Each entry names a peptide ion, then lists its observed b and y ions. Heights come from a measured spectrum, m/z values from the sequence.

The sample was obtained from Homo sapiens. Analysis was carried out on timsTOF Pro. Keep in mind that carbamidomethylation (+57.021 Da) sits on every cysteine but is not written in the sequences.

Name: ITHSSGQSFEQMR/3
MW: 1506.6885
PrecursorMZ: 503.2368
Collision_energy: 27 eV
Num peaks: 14
352.198 62 b3
399.184 39 y6^2
434.218 43 y3
439.230 59 b4
473.225 66 b9^2
526.262 71 b5
563.261 100 y4
583.283 93 b6
647.286 75 y11^2
710.329 56 y5
711.342 54 b7
797.361 89 y6
798.374 46 b8
1156.505 62 y10

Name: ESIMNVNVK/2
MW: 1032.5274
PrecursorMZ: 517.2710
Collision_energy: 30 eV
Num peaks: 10
246.181 100 y2
360.224 85 y3
459.293 56 y4
461.206 61 b4
573.336 78 y5
575.249 91 b5
674.318 72 b6
704.376 72 y6
817.460 96 y7
904.492 50 y8

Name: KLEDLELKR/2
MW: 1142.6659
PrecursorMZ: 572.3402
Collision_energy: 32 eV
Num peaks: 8
486.256 64 b4
658.425 100 y5
728.383 6 b6
773.452 57 y6
841.467 37 b7
902.494 39 y7
969.562 56 b8
1015.578 65 y8

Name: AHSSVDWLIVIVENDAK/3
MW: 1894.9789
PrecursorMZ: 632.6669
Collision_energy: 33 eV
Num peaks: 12
333.177 63 y3
447.220 36 y4
448.717 63 b8^2
576.262 47 y5
597.263 31 b6
675.331 45 y6
783.342 26 b7
788.415 100 y7
887.483 35 y8
896.426 42 b8
1000.567 42 y9
1009.510 40 b9

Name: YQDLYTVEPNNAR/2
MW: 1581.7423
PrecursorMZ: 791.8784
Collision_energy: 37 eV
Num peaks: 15
292.129 63 b2
407.156 100 b3
474.242 62 y4
520.240 99 b4
571.295 78 y5
683.304 93 b5
700.337 75 y6
799.406 94 y7
883.420 32 b7
900.453 63 y8
1012.462 57 b8
1063.517 53 y9
1176.601 27 y10
1291.628 45 y11
1419.686 46 y12

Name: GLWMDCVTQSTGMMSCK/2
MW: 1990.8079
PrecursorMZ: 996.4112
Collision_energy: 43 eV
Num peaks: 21
307.143 41 y2
357.192 63 b3
394.175 100 y3
488.233 57 b4
525.216 4 y4
603.260 4 b5
656.256 54 y5
713.278 29 y6
763.290 41 b6
814.326 32 y7
862.359 34 b7
901.358 67 y8
963.406 28 b8
1029.416 55 y9
1091.465 40 b9
1130.464 57 y10
1178.497 34 b10
1229.532 13 y11
1279.545 25 b11
1389.563 35 y12
1504.590 19 y13

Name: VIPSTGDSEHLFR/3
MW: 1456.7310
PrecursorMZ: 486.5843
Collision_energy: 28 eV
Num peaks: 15
286.669 73 y4^2
322.187 48 y2
394.706 38 y6^2
435.271 46 y3
531.254 67 y9^2
555.314 54 b6
572.330 39 y4
574.770 63 y10^2
623.297 79 y11^2
701.373 39 y5
788.405 91 y6
903.432 51 y7
960.453 100 y8
1061.501 50 y9
1148.533 28 y10